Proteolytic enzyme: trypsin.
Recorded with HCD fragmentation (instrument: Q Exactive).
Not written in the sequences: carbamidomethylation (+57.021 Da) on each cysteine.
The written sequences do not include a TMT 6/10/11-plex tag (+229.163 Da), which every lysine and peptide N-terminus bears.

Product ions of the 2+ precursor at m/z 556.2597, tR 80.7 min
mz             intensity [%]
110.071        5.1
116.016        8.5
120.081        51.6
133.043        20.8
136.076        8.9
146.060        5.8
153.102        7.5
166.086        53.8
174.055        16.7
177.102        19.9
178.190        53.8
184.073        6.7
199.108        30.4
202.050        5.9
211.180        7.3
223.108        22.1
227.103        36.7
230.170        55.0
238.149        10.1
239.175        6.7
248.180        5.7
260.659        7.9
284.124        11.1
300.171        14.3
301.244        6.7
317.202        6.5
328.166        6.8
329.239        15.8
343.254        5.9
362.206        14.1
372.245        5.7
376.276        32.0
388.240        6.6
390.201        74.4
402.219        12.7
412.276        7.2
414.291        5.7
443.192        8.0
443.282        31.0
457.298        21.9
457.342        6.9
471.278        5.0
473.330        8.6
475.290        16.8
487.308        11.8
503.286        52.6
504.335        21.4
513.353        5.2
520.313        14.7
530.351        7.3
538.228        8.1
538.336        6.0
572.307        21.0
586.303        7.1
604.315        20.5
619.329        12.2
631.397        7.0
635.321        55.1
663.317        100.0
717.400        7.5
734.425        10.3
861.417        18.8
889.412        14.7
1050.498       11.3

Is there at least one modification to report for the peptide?
Modifications to report: none.

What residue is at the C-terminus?
Phenylalanine (F)

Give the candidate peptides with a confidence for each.
CLCPEGF
Conf.: probable, 90%

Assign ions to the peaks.
120.081 Imm-F | 133.043 Imm-C(cam) | 166.086 y1 | 223.108 y2 | 230.170 tag ion | 284.124 int. PEG | 362.206 a1 | 390.201 b1 | 475.290 a2 | 503.286 b2 | 635.321 a3 | 663.317 b3 | 861.417 a5 | 889.412 b5

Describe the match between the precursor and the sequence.
Referenced to the computed m/z of 556.2593, the error is +0.7 ppm.

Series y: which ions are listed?
y1 and y2.

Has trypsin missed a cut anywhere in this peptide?
No missed sites.

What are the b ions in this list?
b1, b2, b3 and b5.